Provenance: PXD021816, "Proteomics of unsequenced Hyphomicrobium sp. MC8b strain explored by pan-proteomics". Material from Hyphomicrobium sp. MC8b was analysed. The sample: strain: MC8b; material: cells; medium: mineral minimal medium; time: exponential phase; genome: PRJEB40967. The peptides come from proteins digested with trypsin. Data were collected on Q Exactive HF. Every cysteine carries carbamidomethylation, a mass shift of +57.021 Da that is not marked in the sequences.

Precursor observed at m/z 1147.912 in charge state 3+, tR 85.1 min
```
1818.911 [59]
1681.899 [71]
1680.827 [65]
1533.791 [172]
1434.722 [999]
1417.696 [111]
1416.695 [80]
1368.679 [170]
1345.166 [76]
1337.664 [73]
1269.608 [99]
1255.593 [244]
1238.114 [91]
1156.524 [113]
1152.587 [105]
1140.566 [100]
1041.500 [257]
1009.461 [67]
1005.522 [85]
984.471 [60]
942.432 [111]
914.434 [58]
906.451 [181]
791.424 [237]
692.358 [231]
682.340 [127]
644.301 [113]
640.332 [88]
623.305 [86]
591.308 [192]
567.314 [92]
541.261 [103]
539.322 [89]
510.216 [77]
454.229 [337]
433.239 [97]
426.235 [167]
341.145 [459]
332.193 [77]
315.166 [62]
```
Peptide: VSPENLIDVGAEITADHFVPGQFVDVTGTTQGK (90%)
Calculated monoisotopic mass: 3440.7100 Da; Share of listed intensity explained: 70%; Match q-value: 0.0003; Protein: Large ribosomal subunit protein uL3 (rplC, A0A1I7NCT9); Protein positions: 85-117; Neutral mass: 3440.714 Da; Residues whose order the peaks leave open: V1-L6, D8-V9, G10-F18, G21-Q22, G28-T29, Q31-K33
What each peak is: 315.166 y3-NH3, 332.193 y3, 341.145 int. PEN, 433.239 y4, 454.229 int. PENL, 510.216 b5-NH3, 567.314 int. PENLI, 591.308 y6, 623.305 b6-NH3, 640.332 b6, 644.301 int. PGQFVD, 682.340 int. PENLID, 692.358 y7, 791.424 y8, 906.451 y9, 1005.522 y10, 1152.587 y11, 1238.114 y24^2, 1337.664 y13, 1345.166 y26^2, 1416.695 y14-H2O, 1417.696 y14-NH3, 1434.722 y14, 1533.791 y15